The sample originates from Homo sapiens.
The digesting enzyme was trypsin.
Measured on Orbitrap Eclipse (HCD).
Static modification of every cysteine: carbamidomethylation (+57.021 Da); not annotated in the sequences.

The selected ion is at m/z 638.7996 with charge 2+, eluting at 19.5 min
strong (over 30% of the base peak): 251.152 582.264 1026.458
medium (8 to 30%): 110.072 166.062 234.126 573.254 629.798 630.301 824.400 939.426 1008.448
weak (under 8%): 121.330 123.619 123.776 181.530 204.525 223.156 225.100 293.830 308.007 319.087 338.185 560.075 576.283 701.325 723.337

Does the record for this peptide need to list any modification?
Nope.

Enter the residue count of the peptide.
Its length is 12 residues.

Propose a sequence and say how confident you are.
IHSDTFASGGER
Confidence in the match: secure

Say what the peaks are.
110.072 Imm-H | 223.156 a2+ | 225.100 int. HS | 251.152 b2+ | 338.185 b3+ | 573.254 y11-H2O++ | 576.283 y6+ | 582.264 y11++ | 629.798 p-H2O++ | 630.301 p-H2O++ 13C | 701.325 b6+ | 824.400 y8+ | 939.426 y9+ | 1008.448 y10-H2O+ | 1026.458 y10+

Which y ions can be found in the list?
y6, y8, y9, y10 and y11.